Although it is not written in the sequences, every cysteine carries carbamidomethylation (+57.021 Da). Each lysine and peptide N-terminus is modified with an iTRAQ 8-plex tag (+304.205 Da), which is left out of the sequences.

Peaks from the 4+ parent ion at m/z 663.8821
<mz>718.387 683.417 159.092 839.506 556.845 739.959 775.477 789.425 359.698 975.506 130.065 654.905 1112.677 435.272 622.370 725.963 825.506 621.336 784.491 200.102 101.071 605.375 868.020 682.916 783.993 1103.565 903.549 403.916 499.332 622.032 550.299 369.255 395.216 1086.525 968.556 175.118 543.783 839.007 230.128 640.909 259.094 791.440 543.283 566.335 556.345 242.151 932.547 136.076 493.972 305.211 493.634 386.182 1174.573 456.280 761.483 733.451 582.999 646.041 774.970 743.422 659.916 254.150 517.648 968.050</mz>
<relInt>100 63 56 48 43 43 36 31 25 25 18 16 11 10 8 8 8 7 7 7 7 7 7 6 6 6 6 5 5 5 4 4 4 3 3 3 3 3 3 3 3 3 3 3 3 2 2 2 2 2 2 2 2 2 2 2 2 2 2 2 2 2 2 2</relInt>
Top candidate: KIFDPVGLAQWAPADFLR
Match confidence: near certain, 99%
Next best: none close
Modified residues: only the fixed ones
Formula: C112[13C]14H194N30[15N]2O30
Monoisotopic mass: 2651.5049 Da
Precursor error: -2.1 ppm
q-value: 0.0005
Source protein: Fucoxanthin chlorophyll a/c protein, deviant (PHATRDRAFT_48798, B7G8E5)
Order not shown by the fragments: I2-F3, F16-L17
Annotation: 718.387 y6+ | 683.417 b7++ | 159.092 imm(W) | 839.506 b10++ | 556.845 b4++ | 739.959 b8++ | 775.477 b9++ | 789.425 y7+ | 359.698 y6++ | 975.506 y8+ | 654.905 b6++ | 1112.677 b4+ | 435.272 y3+ | 621.336 y5+ | 200.102 internal AQ | 101.071 imm(Q) | 605.375 b5++ | 1103.565 y9+ | 499.332 b3++ | 550.299 y4+ | 369.255 b1++ | 395.216 y7++ | 1086.525 y9-NH3+ | 968.556 b12++ isotope | 175.118 y1+ | 543.783 y9-H2O++ isotope | 543.283 y9-H2O++ | 242.151 internal GLA | 932.547 b11++ | 305.211 tag ion | 386.182 internal AQW | 254.150 internal PVG | 968.050 b12++

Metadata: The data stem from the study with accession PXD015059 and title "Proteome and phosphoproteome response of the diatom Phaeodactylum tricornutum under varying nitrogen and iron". In terms of species, the sample is from Phaeodactylum tricornutum. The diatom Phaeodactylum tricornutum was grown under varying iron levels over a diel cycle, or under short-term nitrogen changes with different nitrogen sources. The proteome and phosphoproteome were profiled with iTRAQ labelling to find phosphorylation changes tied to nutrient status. Sample conditions: material: cells. The sample was digested using trypsin. Spectra from LTQ Orbitrap Velos.